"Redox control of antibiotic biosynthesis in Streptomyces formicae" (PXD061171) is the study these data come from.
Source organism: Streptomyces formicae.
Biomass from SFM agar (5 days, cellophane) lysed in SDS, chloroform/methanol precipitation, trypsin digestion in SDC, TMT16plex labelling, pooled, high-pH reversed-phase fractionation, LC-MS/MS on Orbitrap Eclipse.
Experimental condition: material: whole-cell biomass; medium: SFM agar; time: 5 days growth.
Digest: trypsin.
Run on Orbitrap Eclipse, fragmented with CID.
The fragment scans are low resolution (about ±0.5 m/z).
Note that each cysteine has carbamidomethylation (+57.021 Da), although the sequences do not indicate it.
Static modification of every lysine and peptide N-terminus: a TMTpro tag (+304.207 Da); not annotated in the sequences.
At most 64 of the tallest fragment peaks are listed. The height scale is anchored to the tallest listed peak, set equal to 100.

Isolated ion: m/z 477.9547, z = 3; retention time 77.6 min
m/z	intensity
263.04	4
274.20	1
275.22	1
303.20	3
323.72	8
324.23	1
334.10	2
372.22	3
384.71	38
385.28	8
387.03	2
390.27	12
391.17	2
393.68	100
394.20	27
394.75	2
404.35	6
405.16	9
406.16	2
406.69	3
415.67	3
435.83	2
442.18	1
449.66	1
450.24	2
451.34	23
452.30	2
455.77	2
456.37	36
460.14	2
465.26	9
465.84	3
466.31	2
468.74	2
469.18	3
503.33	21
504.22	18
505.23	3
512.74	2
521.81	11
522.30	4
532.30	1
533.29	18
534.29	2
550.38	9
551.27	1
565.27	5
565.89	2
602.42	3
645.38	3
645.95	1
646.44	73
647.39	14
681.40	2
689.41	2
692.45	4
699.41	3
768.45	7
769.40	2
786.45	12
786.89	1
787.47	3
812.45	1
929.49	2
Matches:
  DLLPSVISQR (99%)
PTMs: only the fixed ones
Intensity explained: 67%
Bonds covered: 7 of 9
Organism: Streptomyces formicae
Order not shown by the fragments: D1-L2, Q9-R10
Peak annotations:
393.68: y7(2+)
646.44: b3
384.71: y7-18(2+)
456.37: b6-18(2+)
503.33: y4
533.29: b2
647.39: b3 13C
786.45: y7
390.27: y3
521.81: b7(2+)
465.26: b6(2+)
323.72: b3(2+)
768.45: y7-18
303.20: y2
602.42: y5
534.29: b2 13C
689.41: y6
769.40: y7-18 13C
391.17: y3 13C